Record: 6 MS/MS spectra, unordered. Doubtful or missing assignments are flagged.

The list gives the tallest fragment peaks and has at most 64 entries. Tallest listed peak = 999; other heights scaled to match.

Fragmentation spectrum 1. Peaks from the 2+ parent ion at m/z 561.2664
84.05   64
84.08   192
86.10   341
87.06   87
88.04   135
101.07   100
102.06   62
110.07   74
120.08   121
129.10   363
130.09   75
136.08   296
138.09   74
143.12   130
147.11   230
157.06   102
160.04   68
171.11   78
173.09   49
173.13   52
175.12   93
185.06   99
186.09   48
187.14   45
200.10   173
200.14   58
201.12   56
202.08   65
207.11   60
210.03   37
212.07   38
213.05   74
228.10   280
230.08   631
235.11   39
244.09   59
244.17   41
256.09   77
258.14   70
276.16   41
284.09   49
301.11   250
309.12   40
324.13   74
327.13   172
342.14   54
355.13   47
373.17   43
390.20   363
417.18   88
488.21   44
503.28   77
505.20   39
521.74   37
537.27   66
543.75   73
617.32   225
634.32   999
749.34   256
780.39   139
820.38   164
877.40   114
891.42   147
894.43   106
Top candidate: [Formyl]-AGANYNINEK
Confidence: 0.85
Next best: none close
Bonds covered: 8 of 9
Species: Flavobacterium johnsoniae
Matched peaks: 84.05 = imm. E-H2O; 84.08 = imm. K-NH3; 86.10 = imm. L/I; 87.06 = imm. N; 102.06 = imm. E; 129.10 = y1-H2O; 130.09 = y1-NH3; 136.08 = imm. Y; 147.11 = y1; 157.06 = b2; 200.10 = a3; 228.10 = b3; 258.14 = y2-H2O; 276.16 = y2; 324.13 = b4-H2O; 342.14 = b4; 373.17 = y3-NH3; 390.20 = y3; 503.28 = y4; 505.20 = b5; 617.32 = y5; 780.39 = y6; 877.40 = y7-NH3; 894.43 = y7

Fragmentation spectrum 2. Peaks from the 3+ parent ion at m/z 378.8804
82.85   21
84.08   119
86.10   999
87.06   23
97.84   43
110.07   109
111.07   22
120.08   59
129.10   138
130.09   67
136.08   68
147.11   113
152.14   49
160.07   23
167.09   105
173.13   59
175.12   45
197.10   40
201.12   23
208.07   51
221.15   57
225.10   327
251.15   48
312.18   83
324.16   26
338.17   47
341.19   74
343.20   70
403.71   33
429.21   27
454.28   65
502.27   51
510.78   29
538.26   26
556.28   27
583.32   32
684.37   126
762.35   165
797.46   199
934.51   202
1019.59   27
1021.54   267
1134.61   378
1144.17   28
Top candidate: ISHLTEH[Carbamidomethyl]LK
Confidence: 0.70
Next best: none close
Matched peaks: 84.08 = imm. K-NH3; 86.10 = imm. L/I; 110.07 = imm. H; 129.10 = y1-H2O; 130.09 = y1-NH3; 147.11 = y1; 173.13 = a2; 197.10 = internal SH-CO; 201.12 = b2; 225.10 = internal SH; 251.15 = internal HL; 312.18 = y7^3; 341.19 = b6^2; 429.21 = b7-H2O^2; 454.28 = y3; 502.27 = y8-H2O^2; 538.26 = internal LTEH[Carbamidomethyl]; 583.32 = y4; 684.37 = y5; 797.46 = y6; 934.51 = y7; 1021.54 = y8

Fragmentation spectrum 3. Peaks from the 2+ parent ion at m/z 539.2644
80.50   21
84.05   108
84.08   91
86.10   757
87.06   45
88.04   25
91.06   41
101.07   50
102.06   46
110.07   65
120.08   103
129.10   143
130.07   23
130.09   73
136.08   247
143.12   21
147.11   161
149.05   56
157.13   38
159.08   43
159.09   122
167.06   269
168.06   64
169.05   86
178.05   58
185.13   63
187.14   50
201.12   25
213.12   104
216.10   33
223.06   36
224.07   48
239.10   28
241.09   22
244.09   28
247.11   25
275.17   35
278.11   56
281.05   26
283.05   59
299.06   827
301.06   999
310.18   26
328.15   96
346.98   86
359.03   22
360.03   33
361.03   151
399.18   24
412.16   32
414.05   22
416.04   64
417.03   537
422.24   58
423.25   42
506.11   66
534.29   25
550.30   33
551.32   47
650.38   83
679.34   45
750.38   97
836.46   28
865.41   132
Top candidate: [Formyl]-AIDAEQFQK
Confidence: 0.85
Next best: none close
Bonds covered: 7 of 8
Matched peaks: 84.05 = imm. E-H2O; 84.08 = imm. K-NH3; 86.10 = imm. L/I; 88.04 = imm. D; 101.07 = imm. Q; 102.06 = imm. E; 120.08 = imm. F; 129.10 = y1-H2O; 130.09 = y1-NH3; 147.11 = y1; 185.13 = a2; 213.12 = b2; 275.17 = y2; 328.15 = b3; 399.18 = b4; 422.24 = y3; 550.30 = y4; 679.34 = y5; 750.38 = y6; 865.41 = y7

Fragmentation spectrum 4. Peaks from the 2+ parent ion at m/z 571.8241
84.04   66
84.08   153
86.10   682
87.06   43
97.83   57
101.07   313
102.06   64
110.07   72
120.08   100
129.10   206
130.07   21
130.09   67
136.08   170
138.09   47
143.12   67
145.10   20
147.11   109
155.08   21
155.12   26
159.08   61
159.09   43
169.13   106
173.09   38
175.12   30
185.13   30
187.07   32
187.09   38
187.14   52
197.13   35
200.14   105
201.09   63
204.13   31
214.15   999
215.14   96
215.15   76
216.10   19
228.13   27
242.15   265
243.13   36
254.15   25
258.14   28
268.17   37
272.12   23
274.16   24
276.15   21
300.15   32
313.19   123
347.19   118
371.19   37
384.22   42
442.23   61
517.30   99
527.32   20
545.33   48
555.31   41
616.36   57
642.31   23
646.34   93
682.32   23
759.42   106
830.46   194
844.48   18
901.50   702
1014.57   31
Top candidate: [Carbamidomethyl]-AIAAIEGIAEK
Confidence: 0.70
Next best: none close
Matched peaks: 84.04 = imm. E-H2O; 84.08 = imm. K-NH3; 86.10 = imm. L/I; 101.07 = a1; 102.06 = imm. E; 129.10 = y1-H2O; 130.09 = y1-NH3; 147.11 = y1; 159.08 = internal EG-CO; 173.09 = internal AE-CO; 185.13 = internal IA; 187.07 = internal EG; 201.09 = internal AE; 214.15 = a2; 215.14 = internal IE-CO; 242.15 = b2; 243.13 = internal IE; 258.14 = y2-H2O; 276.15 = y2; 300.15 = internal IEG; 313.19 = b3; 347.19 = y3; 371.19 = internal AIEG; 384.22 = b4; 517.30 = y5; 646.34 = y6; 759.42 = y7; 830.46 = y8; 901.50 = y9

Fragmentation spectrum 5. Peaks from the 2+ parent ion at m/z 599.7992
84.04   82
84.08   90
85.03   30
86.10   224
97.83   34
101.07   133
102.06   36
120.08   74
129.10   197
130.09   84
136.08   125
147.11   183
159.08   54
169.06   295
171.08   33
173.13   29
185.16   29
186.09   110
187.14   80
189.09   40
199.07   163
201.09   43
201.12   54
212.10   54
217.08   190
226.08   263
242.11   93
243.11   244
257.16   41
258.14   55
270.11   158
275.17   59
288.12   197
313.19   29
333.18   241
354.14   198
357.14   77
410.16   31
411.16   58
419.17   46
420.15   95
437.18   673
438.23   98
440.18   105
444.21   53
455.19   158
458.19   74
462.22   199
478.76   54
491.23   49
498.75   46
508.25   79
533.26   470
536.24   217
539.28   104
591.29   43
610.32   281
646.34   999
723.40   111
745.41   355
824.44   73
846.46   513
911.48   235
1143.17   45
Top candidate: [Formyl]-STASTIATYQK
Confidence: 0.60
Next best: S[Formyl]TASTIATYQK (prob. 0.20); ST[Formyl]ASTIATYQK (prob. 0.10)
Species: Flavobacterium johnsoniae
Matched peaks for the first candidate: 84.04 = imm. Q-NH3; 84.08 = imm. K-NH3; 86.10 = imm. L/I; 101.07 = imm. Q; 129.10 = y1-H2O; 130.09 = y1-NH3; 136.08 = imm. Y; 147.11 = y1; 189.09 = a2; 199.07 = b2-H2O; 217.08 = b2; 257.16 = y2-H2O; 258.14 = y2-NH3; 270.11 = b3-H2O; 275.17 = y2; 288.12 = b3; 357.14 = b4-H2O; 438.23 = y3; 458.19 = b5-H2O; 539.28 = y4; 591.29 = prec-NH3^2; 610.32 = y5; 723.40 = y6; 824.44 = y7; 911.48 = y8

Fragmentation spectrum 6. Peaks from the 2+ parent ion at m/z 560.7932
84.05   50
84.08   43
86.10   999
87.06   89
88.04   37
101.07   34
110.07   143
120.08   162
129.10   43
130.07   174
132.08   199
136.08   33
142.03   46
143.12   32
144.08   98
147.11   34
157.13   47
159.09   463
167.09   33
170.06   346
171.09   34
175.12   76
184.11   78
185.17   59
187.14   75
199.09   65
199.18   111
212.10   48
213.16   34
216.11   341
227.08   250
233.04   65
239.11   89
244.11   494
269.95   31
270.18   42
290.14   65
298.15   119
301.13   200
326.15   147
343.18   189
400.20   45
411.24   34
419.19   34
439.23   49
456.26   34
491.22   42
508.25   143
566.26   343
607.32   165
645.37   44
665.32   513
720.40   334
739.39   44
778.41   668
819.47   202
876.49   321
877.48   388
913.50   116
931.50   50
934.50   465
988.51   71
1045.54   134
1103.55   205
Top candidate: WGVLVFERD
Confidence: 0.99
Next best: none close
Bonds covered: 7 of 8
Species: Flavobacterium johnsoniae
Matched peaks: 84.05 = imm. E-H2O; 86.10 = imm. L/I; 88.04 = imm. D; 120.08 = imm. F; 159.09 = imm. W; 185.17 = internal VL-CO; 213.16 = internal VL; 216.11 = a2; 244.11 = b2; 270.18 = internal GVL; 290.14 = y2; 343.18 = b3; 419.19 = y3; 439.23 = y7^2; 456.26 = b4; 566.26 = y4; 665.32 = y5; 778.41 = y6; 877.48 = y7; 934.50 = y8

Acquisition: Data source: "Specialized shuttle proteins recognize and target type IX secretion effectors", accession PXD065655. The sample was obtained from Flavobacterium johnsoniae. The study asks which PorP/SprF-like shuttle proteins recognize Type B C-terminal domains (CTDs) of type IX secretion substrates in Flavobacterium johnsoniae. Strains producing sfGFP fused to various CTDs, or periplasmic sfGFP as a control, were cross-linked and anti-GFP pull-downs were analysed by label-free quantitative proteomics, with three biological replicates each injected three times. Digestion enzyme: trypsin. Measurements were performed with Q Exactive Plus as the instrument. The peak lists were processed by MaxQuant, which moves fragments of known charge to their 1+ m/z.